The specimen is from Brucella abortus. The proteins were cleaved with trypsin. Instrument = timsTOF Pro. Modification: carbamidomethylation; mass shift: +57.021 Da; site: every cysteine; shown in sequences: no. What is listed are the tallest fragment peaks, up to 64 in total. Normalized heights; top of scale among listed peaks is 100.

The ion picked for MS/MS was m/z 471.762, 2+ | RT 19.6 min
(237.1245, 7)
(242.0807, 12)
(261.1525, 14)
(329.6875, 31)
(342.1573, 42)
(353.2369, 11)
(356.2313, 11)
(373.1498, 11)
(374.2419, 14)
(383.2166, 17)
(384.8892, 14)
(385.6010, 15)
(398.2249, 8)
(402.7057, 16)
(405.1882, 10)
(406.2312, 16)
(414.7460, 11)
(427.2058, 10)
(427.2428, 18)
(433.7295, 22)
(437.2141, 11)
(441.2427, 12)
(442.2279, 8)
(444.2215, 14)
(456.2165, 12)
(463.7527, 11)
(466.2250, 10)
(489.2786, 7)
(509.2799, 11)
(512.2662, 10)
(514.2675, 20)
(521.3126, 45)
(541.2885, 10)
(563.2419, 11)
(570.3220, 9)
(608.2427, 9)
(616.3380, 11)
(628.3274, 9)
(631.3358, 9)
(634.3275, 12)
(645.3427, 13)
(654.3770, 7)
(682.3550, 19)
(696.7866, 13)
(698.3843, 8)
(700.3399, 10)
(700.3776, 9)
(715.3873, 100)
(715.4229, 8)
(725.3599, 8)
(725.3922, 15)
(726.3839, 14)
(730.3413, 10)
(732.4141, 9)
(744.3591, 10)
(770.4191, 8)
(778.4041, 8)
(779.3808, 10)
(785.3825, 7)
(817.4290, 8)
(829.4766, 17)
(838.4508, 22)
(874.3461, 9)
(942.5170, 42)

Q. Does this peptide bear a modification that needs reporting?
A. Modifications to report: none.

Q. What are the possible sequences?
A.
* NIGHFIGGK (confidence 99%)

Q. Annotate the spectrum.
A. 261.15 -> y3 | 329.69 -> y6 2+ | 342.16 -> int. GHF | 356.23 -> y4-H2O | 374.24 -> y4 | 405.19 -> b4-NH3 | 406.23 -> y8-NH3 2+ | 414.75 -> y8 2+ | 521.31 -> y5 | 654.38 -> a6 | 682.36 -> b6 | 715.39 -> y7 | 778.40 -> b8-H2O | 779.38 -> b8-NH3 | 942.52 -> p

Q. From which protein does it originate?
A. methylmalonate-semialdehyde dehydrogenase (CoA acylating) (mmsA, Q57B58), residues 3 to 11.

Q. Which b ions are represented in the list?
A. b6.